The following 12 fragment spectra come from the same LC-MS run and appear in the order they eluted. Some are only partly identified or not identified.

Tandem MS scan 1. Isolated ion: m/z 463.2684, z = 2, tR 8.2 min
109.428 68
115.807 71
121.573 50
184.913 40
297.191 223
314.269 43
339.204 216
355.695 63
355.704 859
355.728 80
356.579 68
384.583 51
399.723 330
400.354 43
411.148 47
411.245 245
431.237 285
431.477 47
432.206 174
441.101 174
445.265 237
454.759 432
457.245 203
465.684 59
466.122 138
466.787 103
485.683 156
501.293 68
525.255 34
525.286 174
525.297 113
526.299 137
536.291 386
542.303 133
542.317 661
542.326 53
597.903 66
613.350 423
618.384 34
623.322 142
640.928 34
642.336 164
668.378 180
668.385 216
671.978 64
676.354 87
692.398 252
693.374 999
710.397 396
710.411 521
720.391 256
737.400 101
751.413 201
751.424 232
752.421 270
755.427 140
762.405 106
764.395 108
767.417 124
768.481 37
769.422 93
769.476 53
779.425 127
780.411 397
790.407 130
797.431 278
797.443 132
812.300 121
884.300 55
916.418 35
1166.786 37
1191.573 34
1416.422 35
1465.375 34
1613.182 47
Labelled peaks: 445.265: y3 | 542.317: y4 | 613.350: y5 | 710.411: y6 | 355.704: y6^2 | 797.443: y7 | 751.424: b7 | 525.286: y4-NH3 | 693.374: y6-NH3 | 779.425: y7-H2O | 780.411: y7-NH3 | 454.759: prec-NH3^2
Putative IDs:
- KSPAPNRR 90%
Observed mass: 924.522 Da; Stretches of unproven order: N6-R7

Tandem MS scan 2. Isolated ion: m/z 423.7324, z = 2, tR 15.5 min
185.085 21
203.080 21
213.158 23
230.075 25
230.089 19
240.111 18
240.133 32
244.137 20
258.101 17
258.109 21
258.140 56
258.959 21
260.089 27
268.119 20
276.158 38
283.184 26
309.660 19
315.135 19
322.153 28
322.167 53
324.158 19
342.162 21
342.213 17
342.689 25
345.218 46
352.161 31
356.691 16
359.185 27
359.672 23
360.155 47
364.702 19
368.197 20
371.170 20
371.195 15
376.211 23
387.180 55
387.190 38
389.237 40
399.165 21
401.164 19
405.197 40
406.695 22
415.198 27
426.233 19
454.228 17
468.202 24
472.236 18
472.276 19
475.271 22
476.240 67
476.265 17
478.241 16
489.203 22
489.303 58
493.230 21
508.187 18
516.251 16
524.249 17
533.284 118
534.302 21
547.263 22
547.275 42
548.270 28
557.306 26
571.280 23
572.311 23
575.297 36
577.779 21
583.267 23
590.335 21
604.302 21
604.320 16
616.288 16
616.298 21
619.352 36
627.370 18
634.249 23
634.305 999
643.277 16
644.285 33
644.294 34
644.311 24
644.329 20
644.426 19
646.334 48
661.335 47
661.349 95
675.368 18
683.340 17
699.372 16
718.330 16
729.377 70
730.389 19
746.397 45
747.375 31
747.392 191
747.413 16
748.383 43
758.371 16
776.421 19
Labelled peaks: 276.158: y2 | 405.197: y3 | 476.240: y4 | 547.275: y5 | 634.305: y6 | 747.392: y7 | 213.158: b2 | 258.140: y2-H2O | 387.190: y3-H2O | 616.298: y6-H2O | 729.377: y7-H2O
Putative IDs:
- VISAAEEK 95%
Observed mass: 845.450 Da; Stretches of unproven order: E7-K8

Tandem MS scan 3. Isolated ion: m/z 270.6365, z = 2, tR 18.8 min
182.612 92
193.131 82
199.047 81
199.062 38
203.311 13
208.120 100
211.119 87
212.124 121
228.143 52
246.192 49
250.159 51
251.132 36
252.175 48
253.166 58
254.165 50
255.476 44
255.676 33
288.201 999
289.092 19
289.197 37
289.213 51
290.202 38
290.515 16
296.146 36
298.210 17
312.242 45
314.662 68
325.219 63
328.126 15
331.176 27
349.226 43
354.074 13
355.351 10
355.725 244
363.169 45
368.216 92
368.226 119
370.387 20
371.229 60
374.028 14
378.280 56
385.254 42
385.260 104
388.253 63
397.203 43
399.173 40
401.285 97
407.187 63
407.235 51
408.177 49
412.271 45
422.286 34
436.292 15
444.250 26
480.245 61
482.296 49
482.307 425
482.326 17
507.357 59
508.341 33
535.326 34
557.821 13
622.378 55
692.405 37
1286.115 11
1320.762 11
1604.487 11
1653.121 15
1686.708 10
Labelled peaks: -
Putative IDs: no confident match
Observed mass: 539.258 Da

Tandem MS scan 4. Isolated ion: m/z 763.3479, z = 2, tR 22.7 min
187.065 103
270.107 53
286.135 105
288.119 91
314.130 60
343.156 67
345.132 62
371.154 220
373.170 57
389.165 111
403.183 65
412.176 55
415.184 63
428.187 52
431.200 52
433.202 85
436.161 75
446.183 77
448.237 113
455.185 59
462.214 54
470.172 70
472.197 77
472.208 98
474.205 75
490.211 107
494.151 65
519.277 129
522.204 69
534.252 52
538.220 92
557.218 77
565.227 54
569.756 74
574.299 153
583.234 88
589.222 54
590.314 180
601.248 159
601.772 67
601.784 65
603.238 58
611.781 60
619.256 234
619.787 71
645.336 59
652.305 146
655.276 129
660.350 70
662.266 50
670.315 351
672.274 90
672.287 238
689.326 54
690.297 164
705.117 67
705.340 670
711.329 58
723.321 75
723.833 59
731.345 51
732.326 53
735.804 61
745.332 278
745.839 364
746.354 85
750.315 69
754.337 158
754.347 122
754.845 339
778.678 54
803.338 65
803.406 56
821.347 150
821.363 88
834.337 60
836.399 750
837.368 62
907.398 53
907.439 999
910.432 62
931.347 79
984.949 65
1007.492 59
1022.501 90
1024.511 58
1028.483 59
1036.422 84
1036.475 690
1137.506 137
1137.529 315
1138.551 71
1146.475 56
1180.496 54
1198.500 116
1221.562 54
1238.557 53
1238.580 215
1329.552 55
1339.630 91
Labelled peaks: -
Putative IDs: unknown
Observed mass: 1524.681 Da

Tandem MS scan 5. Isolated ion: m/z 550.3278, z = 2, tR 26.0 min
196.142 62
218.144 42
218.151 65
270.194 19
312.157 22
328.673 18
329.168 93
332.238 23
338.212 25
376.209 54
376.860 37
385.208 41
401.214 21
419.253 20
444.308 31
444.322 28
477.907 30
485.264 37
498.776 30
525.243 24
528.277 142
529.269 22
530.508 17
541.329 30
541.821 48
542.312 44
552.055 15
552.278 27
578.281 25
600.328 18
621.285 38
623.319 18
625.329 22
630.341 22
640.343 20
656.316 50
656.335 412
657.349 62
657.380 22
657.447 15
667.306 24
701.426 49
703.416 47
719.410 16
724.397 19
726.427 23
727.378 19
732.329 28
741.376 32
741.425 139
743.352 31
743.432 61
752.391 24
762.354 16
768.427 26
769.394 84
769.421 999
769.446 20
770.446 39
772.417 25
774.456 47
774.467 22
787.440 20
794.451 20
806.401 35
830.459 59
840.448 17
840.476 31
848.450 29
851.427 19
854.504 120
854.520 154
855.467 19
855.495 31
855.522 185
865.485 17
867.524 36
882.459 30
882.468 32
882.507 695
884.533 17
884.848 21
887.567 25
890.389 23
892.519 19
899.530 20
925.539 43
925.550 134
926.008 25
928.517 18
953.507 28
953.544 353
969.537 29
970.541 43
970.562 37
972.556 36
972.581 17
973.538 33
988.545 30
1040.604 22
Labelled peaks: 218.151: y2 | 444.322: y4 | 701.426: y6 | 830.459: y7 | 270.194: b2 | 528.277: b4 | 656.335: b5 | 328.673: b5^2 | 769.421: b6 | 385.208: b6^2 | 882.507: b7 | 953.544: b8 | 969.537: y8-NH3 | 485.264: y8-NH3^2 | 752.391: b6-NH3 | 376.209: b6-H2O^2 | 865.485: b7-NH3 | 741.425: a6 | 925.550: a8 | 541.329: prec-H2O^2 | 541.821: prec-NH3^2
Putative IDs:
- IREEQLLAK 90%
Observed mass: 1098.641 Da; Stretches of unproven order: I1-R2

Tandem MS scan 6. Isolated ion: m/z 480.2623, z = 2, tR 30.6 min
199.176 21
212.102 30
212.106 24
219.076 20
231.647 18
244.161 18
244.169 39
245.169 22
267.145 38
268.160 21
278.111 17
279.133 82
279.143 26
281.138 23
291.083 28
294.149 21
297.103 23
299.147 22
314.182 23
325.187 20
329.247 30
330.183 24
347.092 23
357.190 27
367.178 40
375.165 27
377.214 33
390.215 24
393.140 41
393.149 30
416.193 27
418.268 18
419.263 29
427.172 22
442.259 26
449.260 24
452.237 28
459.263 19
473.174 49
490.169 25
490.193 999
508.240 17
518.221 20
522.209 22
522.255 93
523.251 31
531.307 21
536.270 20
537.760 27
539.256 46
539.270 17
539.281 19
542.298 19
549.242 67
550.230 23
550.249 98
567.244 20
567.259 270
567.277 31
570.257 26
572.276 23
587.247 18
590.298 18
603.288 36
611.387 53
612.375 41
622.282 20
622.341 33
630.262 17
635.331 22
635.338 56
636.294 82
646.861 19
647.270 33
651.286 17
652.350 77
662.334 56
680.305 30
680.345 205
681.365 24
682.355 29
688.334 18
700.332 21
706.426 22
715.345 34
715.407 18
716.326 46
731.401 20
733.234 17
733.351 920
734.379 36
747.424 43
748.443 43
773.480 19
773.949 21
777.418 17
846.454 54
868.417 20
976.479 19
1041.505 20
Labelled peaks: 244.169: y2 | 522.255: y4 | 636.294: y5 | 733.351: y6 | 367.178: y6^2 | 715.345: y6-H2O | 716.326: y6-NH3 | 325.187: internal LPN | 375.165: internal PNY | 393.140: internal NYD | 490.193: internal PNYD | 587.247: internal PNYDP
Putative IDs:
- LLPNYDPK 55%
- something else 45%
Observed mass: 958.510 Da

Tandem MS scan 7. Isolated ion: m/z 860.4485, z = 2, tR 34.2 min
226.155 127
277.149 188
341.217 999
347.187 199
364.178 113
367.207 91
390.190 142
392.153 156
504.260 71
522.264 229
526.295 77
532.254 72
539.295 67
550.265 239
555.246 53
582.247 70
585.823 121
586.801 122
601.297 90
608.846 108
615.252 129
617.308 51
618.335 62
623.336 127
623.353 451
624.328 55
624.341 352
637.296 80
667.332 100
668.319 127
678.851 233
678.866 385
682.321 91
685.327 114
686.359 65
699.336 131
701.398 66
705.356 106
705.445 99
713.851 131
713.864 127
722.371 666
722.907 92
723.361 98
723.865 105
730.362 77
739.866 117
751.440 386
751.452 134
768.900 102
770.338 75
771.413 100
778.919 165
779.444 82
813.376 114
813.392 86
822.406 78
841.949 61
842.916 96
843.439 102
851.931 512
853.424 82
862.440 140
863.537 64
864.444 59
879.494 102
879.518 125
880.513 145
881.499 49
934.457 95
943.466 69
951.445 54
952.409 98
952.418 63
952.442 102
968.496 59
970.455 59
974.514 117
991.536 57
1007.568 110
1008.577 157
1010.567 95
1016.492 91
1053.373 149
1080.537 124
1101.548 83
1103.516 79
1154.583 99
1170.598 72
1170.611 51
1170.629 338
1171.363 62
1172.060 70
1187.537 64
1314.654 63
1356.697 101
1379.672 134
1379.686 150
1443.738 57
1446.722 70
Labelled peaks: -
Putative IDs: unassigned
Observed mass: 1718.882 Da

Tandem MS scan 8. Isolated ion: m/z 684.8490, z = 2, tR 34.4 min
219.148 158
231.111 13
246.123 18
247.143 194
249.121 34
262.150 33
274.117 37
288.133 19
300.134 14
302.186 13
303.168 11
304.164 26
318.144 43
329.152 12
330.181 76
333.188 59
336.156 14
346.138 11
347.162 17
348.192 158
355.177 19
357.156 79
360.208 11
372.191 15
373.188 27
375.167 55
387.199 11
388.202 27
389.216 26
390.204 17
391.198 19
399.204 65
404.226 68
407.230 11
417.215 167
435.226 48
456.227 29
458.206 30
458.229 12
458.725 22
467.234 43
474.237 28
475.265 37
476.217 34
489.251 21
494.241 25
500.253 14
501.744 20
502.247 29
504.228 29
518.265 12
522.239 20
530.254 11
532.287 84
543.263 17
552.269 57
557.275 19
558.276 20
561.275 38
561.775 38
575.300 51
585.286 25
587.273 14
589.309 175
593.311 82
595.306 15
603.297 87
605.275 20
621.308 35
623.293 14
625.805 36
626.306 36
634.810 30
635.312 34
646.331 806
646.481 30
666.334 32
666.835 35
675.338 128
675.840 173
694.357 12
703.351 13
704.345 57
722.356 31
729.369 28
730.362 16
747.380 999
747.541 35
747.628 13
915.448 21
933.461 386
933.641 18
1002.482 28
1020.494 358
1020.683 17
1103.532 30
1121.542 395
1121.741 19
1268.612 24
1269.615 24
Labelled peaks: -
Putative IDs: no peptide assigned
Observed mass: 1367.683 Da
Part of the spectrum fits: VFTSWTGGGAAASR, charge 2, m/z 684.34; its peaks: 247.143: b2 | 262.150: y2 | 333.188: y3 | 348.192: b3 | 404.226: y4 | 435.226: b4 | 475.265: y5 | 532.287: y6 | 589.309: y7 | 646.331: y8

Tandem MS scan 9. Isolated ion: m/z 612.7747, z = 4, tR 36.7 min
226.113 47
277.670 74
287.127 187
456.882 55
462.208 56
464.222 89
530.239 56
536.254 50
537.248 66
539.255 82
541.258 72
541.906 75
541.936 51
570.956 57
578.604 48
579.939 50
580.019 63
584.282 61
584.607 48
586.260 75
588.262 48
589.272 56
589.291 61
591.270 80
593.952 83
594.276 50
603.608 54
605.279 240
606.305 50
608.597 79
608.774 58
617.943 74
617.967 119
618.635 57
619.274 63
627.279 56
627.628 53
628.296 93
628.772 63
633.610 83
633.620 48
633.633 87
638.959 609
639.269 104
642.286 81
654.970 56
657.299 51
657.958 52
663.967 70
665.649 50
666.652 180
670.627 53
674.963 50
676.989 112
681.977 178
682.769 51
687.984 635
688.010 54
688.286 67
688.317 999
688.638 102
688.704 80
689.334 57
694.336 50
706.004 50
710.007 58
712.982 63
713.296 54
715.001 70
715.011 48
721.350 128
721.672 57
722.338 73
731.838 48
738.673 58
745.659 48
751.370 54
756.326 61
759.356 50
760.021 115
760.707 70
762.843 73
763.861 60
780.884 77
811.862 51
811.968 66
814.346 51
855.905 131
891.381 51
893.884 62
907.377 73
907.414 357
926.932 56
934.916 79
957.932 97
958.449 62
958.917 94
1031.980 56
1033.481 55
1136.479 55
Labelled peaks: -
Putative IDs: no confident match
Observed mass: 2447.070 Da

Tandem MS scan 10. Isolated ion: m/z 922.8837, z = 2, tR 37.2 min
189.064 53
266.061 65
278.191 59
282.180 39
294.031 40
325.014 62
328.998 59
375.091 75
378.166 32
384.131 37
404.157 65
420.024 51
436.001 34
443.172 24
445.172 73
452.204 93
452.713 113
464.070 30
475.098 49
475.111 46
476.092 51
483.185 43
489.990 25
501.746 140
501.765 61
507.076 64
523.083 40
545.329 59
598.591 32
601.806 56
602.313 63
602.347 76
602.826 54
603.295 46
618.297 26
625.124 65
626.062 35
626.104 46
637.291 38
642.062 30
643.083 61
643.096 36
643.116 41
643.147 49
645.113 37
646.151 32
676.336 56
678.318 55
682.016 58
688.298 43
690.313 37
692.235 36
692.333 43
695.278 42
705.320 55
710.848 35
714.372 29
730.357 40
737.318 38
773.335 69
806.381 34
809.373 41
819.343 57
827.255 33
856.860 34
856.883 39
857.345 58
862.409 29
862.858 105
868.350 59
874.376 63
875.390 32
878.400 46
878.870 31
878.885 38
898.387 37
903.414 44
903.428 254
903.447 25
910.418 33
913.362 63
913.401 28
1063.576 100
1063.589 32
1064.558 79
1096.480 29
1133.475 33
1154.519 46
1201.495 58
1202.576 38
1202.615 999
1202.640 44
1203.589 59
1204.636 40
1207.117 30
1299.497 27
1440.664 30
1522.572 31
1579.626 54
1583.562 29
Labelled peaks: -
Putative IDs: no peptide assigned
Observed mass: 1843.753 Da

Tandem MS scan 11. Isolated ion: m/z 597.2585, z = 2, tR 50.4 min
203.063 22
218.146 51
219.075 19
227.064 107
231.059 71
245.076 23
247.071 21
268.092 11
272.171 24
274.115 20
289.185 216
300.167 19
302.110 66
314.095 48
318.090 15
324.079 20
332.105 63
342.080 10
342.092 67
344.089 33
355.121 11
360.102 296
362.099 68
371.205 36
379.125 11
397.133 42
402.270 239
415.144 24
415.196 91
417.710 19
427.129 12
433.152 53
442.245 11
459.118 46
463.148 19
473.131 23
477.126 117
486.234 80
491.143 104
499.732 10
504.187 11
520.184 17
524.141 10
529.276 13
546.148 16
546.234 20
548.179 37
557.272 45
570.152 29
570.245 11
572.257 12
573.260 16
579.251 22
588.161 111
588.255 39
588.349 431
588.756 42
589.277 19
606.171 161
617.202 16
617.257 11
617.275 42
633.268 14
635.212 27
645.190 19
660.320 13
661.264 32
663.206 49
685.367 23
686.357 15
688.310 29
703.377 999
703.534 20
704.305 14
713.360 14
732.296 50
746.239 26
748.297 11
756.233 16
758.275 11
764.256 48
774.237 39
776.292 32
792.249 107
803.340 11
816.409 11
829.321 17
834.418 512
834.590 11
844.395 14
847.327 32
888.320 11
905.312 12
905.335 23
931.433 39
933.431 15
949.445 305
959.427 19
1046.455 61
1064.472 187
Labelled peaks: -
Putative IDs: unknown
Observed mass: 1192.502 Da

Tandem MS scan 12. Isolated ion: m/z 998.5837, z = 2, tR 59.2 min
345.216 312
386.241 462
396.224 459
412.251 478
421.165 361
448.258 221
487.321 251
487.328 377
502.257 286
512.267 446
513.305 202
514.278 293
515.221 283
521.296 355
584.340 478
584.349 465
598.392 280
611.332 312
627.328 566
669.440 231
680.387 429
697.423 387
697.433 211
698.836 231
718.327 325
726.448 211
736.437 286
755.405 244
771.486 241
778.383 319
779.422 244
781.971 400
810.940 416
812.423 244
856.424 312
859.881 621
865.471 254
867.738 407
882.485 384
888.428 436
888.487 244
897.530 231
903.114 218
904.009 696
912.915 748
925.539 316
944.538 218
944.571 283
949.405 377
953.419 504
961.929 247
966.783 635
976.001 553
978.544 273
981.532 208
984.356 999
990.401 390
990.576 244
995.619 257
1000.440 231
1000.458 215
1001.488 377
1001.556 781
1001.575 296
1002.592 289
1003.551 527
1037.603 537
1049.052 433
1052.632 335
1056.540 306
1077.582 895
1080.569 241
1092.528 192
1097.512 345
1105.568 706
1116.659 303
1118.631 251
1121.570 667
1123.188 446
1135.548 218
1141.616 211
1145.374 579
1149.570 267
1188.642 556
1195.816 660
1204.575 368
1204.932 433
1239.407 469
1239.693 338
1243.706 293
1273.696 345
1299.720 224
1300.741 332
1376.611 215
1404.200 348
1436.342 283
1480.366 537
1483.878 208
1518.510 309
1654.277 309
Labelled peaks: 487.321: y4 | 944.538: y9 | 1001.556: y10 | 1299.720: y13 | 412.251: b4 | 513.305: b5 | 584.340: b6 | 697.423: b7 | 925.539: y19-H2O^2 | 680.387: b7-NH3 | 736.437: b8-H2O | 865.471: b9-NH3 | 978.544: b10-NH3
Putative IDs:
- QLVATAIGQIGGSEAINILK 85%
- something else 15%
Observed mass: 1995.153 Da; Stretches of unproven order: Q1-A4, G8-I10, G12-I16, N17-K20

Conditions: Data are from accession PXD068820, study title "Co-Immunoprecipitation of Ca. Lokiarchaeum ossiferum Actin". The sample was taken from Candidatus Lokiarchaeum ossiferum. Conditions of this sample: material: formaldehyde-crosslinked cell lysate; treatment: anti-Lokiactin antibody pull-down; extract: immunoprecipitation, on-bead digest. Proteins were digested with trypsin. Instrument | timsTOF HT.